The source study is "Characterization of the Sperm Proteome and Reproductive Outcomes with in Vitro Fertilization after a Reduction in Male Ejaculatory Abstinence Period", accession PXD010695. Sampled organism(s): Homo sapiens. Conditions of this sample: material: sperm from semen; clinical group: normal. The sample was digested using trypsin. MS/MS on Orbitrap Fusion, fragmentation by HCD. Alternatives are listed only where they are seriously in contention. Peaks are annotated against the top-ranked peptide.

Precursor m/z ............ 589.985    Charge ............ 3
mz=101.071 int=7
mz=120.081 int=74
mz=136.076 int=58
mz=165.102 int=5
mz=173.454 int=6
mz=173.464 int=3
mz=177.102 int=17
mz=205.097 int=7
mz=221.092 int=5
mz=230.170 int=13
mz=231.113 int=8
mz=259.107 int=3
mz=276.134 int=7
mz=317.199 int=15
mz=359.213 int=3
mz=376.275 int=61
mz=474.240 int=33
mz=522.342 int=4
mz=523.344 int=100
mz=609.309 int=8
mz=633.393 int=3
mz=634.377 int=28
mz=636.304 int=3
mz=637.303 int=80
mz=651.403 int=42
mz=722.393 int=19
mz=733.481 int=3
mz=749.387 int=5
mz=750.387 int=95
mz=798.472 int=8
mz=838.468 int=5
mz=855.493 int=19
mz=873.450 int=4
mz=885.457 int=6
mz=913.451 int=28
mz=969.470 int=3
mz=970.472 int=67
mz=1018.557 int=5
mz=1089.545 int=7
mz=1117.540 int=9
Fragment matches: y1 +K[TMT6plex] (376.28); y2 +F (523.34); y3 +Q (651.40); y4 +F (798.47); y5 +G (855.49); y6 +Y (1018.56); b1 +[TMT6plex]-E (359.21); b2 +D (474.24); b3 +Y (637.30); b4 +I (750.39); b5 +Y (913.45); b6 +G (970.47); b7 +F (1117.54); y3-H2O (633.39); y3-NH3 (634.38); y5-NH3 (838.47); a3 (609.31); a4 (722.39); a5 (885.46); a7 (1089.55); GF-CO internal (177.10); GF internal (205.10); YG internal (221.09); FQ internal (276.13); immonium Q (101.07); immonium F (120.08); immonium Y (136.08); cleaved tag (230.17)
Suggested sequence: [TMT6plex]-EDYIYGFQFK[TMT6plex]
Reliability: near certain
Alternatives: none in contention
Modified residues: a TMT 6/10/11-plex tag on the N-terminus and a TMT 6/10/11-plex tag on K10
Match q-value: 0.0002
Residues the ladder does not order: none